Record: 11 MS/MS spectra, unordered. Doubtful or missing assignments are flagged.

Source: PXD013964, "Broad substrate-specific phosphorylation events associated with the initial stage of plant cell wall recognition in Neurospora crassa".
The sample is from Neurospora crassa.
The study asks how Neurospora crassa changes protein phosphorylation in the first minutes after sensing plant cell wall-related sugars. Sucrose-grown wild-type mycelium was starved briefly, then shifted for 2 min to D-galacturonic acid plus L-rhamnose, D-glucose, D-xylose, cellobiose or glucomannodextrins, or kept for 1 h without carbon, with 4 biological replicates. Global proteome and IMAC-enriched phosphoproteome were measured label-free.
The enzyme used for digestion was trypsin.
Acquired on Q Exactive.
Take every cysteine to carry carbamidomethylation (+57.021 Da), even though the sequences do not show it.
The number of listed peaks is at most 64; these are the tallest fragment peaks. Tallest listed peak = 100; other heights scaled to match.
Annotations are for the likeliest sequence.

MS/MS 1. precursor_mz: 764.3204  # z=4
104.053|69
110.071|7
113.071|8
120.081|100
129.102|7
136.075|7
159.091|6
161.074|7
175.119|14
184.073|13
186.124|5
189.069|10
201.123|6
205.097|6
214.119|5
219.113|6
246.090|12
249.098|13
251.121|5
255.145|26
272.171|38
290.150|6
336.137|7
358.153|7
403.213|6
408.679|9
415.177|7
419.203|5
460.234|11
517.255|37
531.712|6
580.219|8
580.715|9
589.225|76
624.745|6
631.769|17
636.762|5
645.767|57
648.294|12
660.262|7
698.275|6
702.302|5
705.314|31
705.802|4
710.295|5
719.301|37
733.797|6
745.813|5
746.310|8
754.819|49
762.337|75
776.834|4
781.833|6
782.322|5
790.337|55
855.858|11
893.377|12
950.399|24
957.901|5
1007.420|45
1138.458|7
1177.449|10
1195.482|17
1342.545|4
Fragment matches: y1+ = 175.12 | y2+ = 272.17 | y3+ = 403.21 | y4+ = 460.23 | y5+ = 517.26 | y6+ = 648.29 | y7+ = 705.31 | y8+ = 762.34 | y9+ = 893.38 | y10+ = 950.40 | y11+ = 1007.42 | y12+ = 1138.46 | y13+ = 1195.48 | y14+ = 1342.55 | b9+ = 702.30 | b10++ = 408.68 | b12++ = 531.71 | b13+ = 1177.45 | b13++ = 589.23 | b14++ = 645.77 | b15++ = 719.30 | b16++ = 754.82 | b17++ = 790.34 | b18++ = 855.86 | b20++ = 957.90 | y2-NH3+ = 255.15 | b13-H2O++ = 580.22 | b13-NH3++ = 580.72 | b14-H2O++ = 636.76 | b15-H2O++ = 710.30 | b16-H2O++ = 745.81 | b16-NH3++ = 746.31 | GM-CO internal = 161.07 | GM internal = 189.07 | FG internal = 205.10 | FA internal = 219.11 | NM internal = 246.09 | FAA internal = 290.15 | MFG internal = 336.14 | imm(M) = 104.05 | imm(H) = 110.07 | imm(F) = 120.08
First choice: GGGHGAHGANMDDIFAAMFGMGGMGGMGGMPR with an M+2 precursor
ID confidence: 0.99

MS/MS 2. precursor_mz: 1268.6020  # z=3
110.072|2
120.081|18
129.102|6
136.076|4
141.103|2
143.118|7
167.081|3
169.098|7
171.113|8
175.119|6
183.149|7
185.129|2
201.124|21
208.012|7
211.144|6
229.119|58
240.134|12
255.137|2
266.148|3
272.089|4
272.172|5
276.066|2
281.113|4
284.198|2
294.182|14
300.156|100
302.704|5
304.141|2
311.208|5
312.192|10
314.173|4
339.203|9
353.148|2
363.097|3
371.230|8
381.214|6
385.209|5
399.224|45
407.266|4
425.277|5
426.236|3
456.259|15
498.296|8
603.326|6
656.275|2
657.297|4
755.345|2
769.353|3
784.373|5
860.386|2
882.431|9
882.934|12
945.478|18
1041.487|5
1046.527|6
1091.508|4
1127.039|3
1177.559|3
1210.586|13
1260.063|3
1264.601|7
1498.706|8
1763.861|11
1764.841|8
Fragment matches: y1+ = 175.12 | y2+ = 272.17 | y4+ = 456.26 | y5+ = 603.33 | y9+ = 945.48 | y10+ = 1046.53 | y11+ = 1177.56 | y12+ = 1264.60 | y14+ = 1498.71 | b2+ = 229.12 | b3+ = 300.16 | b4+ = 399.22 | b5+ = 498.30 | b8+ = 860.39 | y15-H3PO4++ = 784.37 | y17-H3PO4+ = 1763.86 | y17-H3PO4++ = 882.43 | y20-H3PO4++ = 1041.49 | y24-H3PO4++ = 1210.59 | b4-H2O+ = 381.21 | b7-H2O+ = 755.35 | a2+ = 201.12 | a4+ = 371.23 | PA-CO internal = 141.10 | AV-CO internal = 143.12 | PA internal = 169.10 | AV internal = 171.11 | PL-CO internal = 183.15 | LA internal = 185.13 | PL internal = 211.14 | PAA internal = 240.13 | DC internal = 276.07 | LAV internal = 284.20 | PLT-H2O internal = 294.18 | PLT internal = 312.19 | VVD internal = 314.17 | PAAV internal = 339.20 | DCS internal = 363.10 | AVVD internal = 385.21 | PLTL internal = 425.28 | PAAVS internal = 426.24 | imm(H) = 110.07 | imm(F) = 120.08 | y17-H3PO4++ isotope = 882.93
First choice: DLAVVDCSPLTLPAAVSCAPVS[+79.9663]PHSMTPSSAFPSPR with an M+2 precursor
ID confidence: 0.99

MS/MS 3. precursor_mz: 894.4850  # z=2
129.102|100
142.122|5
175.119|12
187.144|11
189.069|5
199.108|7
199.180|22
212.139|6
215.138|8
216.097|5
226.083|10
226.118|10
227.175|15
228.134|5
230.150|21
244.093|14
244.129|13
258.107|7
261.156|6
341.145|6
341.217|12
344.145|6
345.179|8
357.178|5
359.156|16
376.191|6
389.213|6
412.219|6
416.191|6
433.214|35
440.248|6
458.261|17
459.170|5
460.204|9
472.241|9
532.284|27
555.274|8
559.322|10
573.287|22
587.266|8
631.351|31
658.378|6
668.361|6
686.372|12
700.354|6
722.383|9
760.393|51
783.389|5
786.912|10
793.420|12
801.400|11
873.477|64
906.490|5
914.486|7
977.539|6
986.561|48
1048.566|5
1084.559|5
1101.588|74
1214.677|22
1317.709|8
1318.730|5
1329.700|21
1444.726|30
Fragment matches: y1+ = 175.12 | y4+ = 376.19 | y5+ = 433.21 | y6+ = 532.28 | y7+ = 631.35 | y8+ = 760.39 | y9+ = 873.48 | y10+ = 986.56 | y11+ = 1101.59 | y12+ = 1214.68 | y13+ = 1329.70 | y14+ = 1444.73 | y15++ = 786.91 | b2+ = 215.14 | b4+ = 458.26 | b5+ = 573.29 | b6+ = 686.37 | b7+ = 801.40 | b8+ = 914.49 | y5-NH3+ = 416.19 | y11-NH3+ = 1084.56 | b4-H2O+ = 440.25 | b5-H2O+ = 555.27 | b6-H2O+ = 668.36 | b7-H2O+ = 783.39 | a2+ = 187.14 | a6+ = 658.38 | II-CO internal = 199.18 | TK-H2O internal = 212.14 | II internal = 227.18 | TK internal = 230.15 | KD internal = 244.13 | DDI internal = 344.15 | TKD internal = 345.18 | KDD internal = 359.16 | DDID internal = 459.17 | TKDD internal = 460.20 | KDDI internal = 472.24
First choice: LTKDDIDIIEVVGGGSR with an M+1 precursor
ID confidence: 0.99

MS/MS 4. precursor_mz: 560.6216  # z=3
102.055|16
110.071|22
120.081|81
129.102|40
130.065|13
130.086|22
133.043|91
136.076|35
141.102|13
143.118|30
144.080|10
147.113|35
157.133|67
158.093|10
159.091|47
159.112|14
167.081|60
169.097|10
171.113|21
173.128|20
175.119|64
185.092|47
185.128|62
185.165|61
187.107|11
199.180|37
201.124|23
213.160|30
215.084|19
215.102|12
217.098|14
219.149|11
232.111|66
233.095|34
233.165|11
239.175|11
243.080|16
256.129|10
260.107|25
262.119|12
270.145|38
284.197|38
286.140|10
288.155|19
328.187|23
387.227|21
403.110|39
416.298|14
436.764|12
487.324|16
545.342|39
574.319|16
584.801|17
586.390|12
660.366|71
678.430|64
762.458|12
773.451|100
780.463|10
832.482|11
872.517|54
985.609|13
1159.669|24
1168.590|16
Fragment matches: y1+ = 175.12 | y3+ = 416.30 | y4+ = 545.34 | y5+ = 660.37 | y6+ = 773.45 | y6++ = 387.23 | y7+ = 872.52 | y7++ = 436.76 | y8+ = 985.61 | y10+ = 1159.67 | y1-NH3+ = 158.09 | b2-H2O+ = 243.08 | b3-H2O+ = 403.11 | a1+ = 102.06 | a2+ = 233.10 | SSL-H2O internal = 270.15 | SSL internal = 288.16 | VID internal = 328.19 | imm(C(cam)) = 133.04
First choice: EMCVSSLVIDEIKR with an M+1 precursor
ID confidence: 0.99

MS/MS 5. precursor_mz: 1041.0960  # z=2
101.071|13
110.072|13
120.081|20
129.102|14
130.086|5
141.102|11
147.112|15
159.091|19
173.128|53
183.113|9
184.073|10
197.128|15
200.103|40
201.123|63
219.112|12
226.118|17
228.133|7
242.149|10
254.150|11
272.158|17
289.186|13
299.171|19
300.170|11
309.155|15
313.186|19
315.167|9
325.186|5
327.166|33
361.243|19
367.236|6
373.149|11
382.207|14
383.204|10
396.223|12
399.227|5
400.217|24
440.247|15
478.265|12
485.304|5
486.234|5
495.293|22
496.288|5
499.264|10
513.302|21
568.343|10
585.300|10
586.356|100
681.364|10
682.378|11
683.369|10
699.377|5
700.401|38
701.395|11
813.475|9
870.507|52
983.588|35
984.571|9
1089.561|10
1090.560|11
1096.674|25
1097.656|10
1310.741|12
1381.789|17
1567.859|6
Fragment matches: y1+ = 147.11 | y3+ = 361.24 | y5+ = 586.36 | y6+ = 700.40 | y7+ = 813.48 | y8+ = 870.51 | y9+ = 983.59 | y10+ = 1096.67 | y13+ = 1381.79 | y14+ = 1567.86 | b2+ = 201.12 | b3+ = 272.16 | b4+ = 400.22 | b5+ = 513.30 | b6+ = 699.38 | y1-H2O+ = 129.10 | y1-NH3+ = 130.09 | y5-H2O+ = 568.34 | y6-H2O+ = 682.38 | y6-NH3+ = 683.37 | b2-H2O+ = 183.11 | b3-H2O+ = 254.15 | b4-H2O+ = 382.21 | b5-H2O+ = 495.29 | b6-H2O+ = 681.36 | a2+ = 173.13 | a5+ = 485.30 | AQ internal = 200.10 | PQ internal = 226.12 | LN internal = 228.13 | QL internal = 242.15 | VAQ internal = 299.17 | LW internal = 300.17 | PQT-H2O internal = 309.16 | AQL internal = 313.19 | LNP internal = 325.19 | PQT internal = 327.17 | WAD internal = 373.15 | PQTI internal = 440.25 | LWAD internal = 486.23 | AQLW internal = 499.26 | imm(Q) = 101.07 | imm(W) = 159.09
First choice: TVAQLWADVILGLNPQTIK with an M+1 precursor
ID confidence: 0.99

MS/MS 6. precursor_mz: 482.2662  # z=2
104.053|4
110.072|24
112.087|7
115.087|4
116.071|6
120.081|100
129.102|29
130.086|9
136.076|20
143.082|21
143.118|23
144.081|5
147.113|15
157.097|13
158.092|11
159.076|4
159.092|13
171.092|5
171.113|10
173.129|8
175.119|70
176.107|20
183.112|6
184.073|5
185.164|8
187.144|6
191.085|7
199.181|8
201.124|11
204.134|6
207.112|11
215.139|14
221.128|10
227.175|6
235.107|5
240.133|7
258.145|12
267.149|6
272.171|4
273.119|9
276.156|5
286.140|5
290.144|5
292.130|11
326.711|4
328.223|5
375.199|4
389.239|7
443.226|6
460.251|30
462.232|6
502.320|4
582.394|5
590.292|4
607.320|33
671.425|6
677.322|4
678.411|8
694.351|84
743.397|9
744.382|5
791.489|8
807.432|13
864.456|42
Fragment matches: y1+ = 175.12 | y2+ = 290.14 | y4+ = 460.25 | y5+ = 607.32 | y6+ = 694.35 | y7+ = 807.43 | y8+ = 864.46 | b2+ = 157.10 | y1-NH3+ = 158.09 | y2-NH3+ = 273.12 | y4-NH3+ = 443.23 | y5-NH3+ = 590.29 | y6-NH3+ = 677.32 | a2+ = 129.10 | GI-CO internal = 143.12 | GI internal = 171.11 | IS-CO internal = 173.13 | IS-H2O internal = 183.11 | IS internal = 201.12 | SF-CO internal = 207.11 | SF internal = 235.11 | GIS-H2O internal = 240.13 | GIS internal = 258.15 | GID internal = 286.14 | SFG internal = 292.13 | imm(R-NH3) = 112.09 | imm(F) = 120.08
First choice: VGISFGIDR
ID confidence: 0.99

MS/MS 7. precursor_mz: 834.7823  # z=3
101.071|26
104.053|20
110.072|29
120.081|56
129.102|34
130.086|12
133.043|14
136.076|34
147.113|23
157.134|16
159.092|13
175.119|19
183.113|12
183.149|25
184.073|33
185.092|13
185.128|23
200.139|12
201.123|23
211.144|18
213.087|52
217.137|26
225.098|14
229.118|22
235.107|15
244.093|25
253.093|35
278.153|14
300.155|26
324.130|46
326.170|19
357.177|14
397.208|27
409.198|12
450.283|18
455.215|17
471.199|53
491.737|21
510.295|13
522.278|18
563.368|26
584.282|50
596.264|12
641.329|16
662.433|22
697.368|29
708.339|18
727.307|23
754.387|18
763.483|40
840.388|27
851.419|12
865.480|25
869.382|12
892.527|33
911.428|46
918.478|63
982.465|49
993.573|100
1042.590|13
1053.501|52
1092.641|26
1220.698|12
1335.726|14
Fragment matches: y1+ = 147.11 | y3+ = 450.28 | y4+ = 563.37 | y5+ = 662.43 | y6+ = 763.48 | y7+ = 892.53 | y8+ = 993.57 | y9+ = 1092.64 | y10+ = 1220.70 | y11+ = 1335.73 | b6+ = 727.31 | b7+ = 840.39 | b8+ = 911.43 | b9+ = 982.47 | b9++ = 491.74 | b10+ = 1053.50 | y1-H2O+ = 129.10 | y1-NH3+ = 130.09 | a2+ = 217.14 | LA-CO internal = 157.13 | IS-H2O internal = 183.11 | LA internal = 185.13 | IS internal = 201.12 | SH internal = 225.10 | LD internal = 229.12 | DQ internal = 244.09 | ALD internal = 300.16 | LDQ internal = 357.18 | imm(Q) = 101.07 | imm(M) = 104.05 | imm(H) = 110.07 | imm(F) = 120.08
First choice: MISHEELAAALDQVTETVIFRK with an M+1 precursor
ID confidence: 0.99

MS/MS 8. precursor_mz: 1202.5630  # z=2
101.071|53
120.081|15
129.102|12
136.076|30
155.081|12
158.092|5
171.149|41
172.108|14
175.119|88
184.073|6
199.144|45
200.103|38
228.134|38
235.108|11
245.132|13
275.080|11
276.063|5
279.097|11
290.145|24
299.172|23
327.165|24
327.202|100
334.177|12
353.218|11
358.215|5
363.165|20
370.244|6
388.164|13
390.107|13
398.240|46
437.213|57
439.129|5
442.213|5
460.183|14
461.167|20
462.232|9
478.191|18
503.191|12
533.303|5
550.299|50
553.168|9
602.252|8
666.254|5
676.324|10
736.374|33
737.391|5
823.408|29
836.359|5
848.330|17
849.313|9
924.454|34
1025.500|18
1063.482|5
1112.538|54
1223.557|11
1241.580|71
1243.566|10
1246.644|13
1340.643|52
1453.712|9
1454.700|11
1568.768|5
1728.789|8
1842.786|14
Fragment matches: y1+ = 175.12 | y2+ = 290.15 | y3+ = 437.21 | y4+ = 550.30 | y5+ = 736.37 | y6+ = 823.41 | y7+ = 924.45 | y8+ = 1025.50 | y9+ = 1112.54 | y10+ = 1241.58 | y11+ = 1340.64 | y12+ = 1453.71 | y13+ = 1568.77 | y14+ = 1728.79 | b2+ = 199.14 | b3+ = 327.20 | b4+ = 398.24 | b6+ = 676.32 | b7+ = 836.36 | y1-NH3+ = 158.09 | y10-H2O+ = 1223.56 | a2+ = 171.15 | a4+ = 370.24 | QA-CO internal = 172.11 | QA internal = 200.10 | VQ internal = 228.13 | AY internal = 235.11 | DC internal = 276.06 | YD internal = 279.10 | VQA internal = 299.17 | QAY internal = 363.17 | YDC internal = 439.13 | VQAY internal = 462.23 | QAYD internal = 478.19 | imm(Q) = 101.07 | imm(F) = 120.08 | imm(Y) = 136.08
First choice: VVQAYDCN[+0.9840]LVESTTSWLFDR
ID confidence: 0.70
Other candidates: VVQAYDCNLVESTTSWLFDR with an M+1 precursor (confidence 0.20)
A deamidated peptide is hard to tell from a heavier isotope of the unmodified one.

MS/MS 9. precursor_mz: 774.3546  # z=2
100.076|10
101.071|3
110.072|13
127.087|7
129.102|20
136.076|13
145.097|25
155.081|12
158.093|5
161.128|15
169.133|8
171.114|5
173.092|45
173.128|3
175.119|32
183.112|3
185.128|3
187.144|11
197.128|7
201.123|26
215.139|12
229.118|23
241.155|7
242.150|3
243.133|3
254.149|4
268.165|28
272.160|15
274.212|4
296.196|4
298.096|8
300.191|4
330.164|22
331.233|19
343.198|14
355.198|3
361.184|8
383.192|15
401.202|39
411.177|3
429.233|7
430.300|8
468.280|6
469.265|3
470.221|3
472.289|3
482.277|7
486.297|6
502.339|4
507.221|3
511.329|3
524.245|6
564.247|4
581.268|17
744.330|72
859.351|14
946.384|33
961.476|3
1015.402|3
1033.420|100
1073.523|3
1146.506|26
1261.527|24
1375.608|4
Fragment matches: y1+ = 175.12 | y3+ = 361.18 | y4+ = 524.25 | y5+ = 581.27 | y6+ = 744.33 | y7+ = 859.35 | y8+ = 946.38 | y9+ = 1033.42 | y10+ = 1146.51 | y11+ = 1261.53 | b2+ = 173.09 | b4+ = 401.20 | y1-NH3+ = 158.09 | y4-NH3+ = 507.22 | y5-NH3+ = 564.25 | y9-H2O+ = 1015.40 | b2-H2O+ = 155.08 | b3-H2O+ = 268.17 | b4-H2O+ = 383.19 | a2+ = 145.10 | IS-CO internal = 173.13 | IS-H2O internal = 183.11 | TL-CO internal = 187.14 | TL-H2O internal = 197.13 | IS internal = 201.12 | TL internal = 215.14 | LD internal = 229.12 | TLD internal = 330.16 | LDIS internal = 429.23 | imm(Y) = 136.08
First choice: ATLDISSDYGYGER with an M+1 precursor
ID confidence: 0.99

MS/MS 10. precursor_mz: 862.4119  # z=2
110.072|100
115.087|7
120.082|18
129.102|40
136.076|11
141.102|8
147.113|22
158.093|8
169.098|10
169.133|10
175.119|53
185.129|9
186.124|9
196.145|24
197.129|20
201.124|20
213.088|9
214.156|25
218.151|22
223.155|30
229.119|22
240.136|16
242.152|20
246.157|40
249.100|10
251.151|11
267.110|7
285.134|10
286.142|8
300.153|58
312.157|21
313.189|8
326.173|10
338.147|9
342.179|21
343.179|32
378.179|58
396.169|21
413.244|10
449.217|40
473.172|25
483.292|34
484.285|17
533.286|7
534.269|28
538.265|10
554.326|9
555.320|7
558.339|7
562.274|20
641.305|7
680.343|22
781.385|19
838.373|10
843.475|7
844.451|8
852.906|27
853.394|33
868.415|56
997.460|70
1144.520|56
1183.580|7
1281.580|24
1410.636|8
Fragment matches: y1+ = 175.12 | y2+ = 246.16 | y4+ = 538.27 | y6+ = 680.34 | y7+ = 781.39 | y8+ = 868.42 | y9+ = 997.46 | y10+ = 1144.52 | y11+ = 1281.58 | y11++ = 641.31 | y12+ = 1410.64 | b2+ = 242.15 | b3+ = 313.19 | y1-NH3+ = 158.09 | b7-NH3+ = 838.37 | a2+ = 214.16 | parent-H2O++ = 852.91 | parent-NH3++ = 853.39 | LA internal = 185.13 | EH-H2O internal = 249.10 | EH internal = 267.11 | HF internal = 285.13 | AEH internal = 338.15 | imm(H) = 110.07 | imm(F) = 120.08 | imm(Y) = 136.08
First choice: QLAEHFESTAAYEAR with an M+1 precursor
ID confidence: 0.99

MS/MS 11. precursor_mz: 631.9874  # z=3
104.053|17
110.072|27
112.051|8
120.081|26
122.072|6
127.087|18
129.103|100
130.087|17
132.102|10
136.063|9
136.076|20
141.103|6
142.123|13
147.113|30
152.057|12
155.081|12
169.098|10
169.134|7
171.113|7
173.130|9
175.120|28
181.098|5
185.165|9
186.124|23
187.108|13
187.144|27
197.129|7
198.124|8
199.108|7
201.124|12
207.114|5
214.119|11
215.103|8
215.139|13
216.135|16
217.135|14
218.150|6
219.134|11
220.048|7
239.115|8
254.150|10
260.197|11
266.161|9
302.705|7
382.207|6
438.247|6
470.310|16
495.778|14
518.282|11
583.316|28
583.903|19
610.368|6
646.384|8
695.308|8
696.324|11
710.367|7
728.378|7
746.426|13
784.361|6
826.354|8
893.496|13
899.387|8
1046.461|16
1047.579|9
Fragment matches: y1+ = 132.10 | y2+ = 219.13 | y5+ = 518.28 | y6+ = 646.38 | b2+ = 216.14 | b7+ = 695.31 | b8+ = 826.35 | y2-H2O+ = 201.12 | b2-H2O+ = 198.12 | b2-NH3+ = 199.11 | b8-H3PO4+ = 728.38 | imm(M) = 104.05 | imm(H) = 110.07
First choice: KSS[+79.9663]IAAGMIATHKPTTSL
ID confidence: 0.80
Other candidates: KS[+79.9663]SIAAGMIATHKPTTSL (confidence 0.05); anything else (confidence 0.15)
Localization is not certain.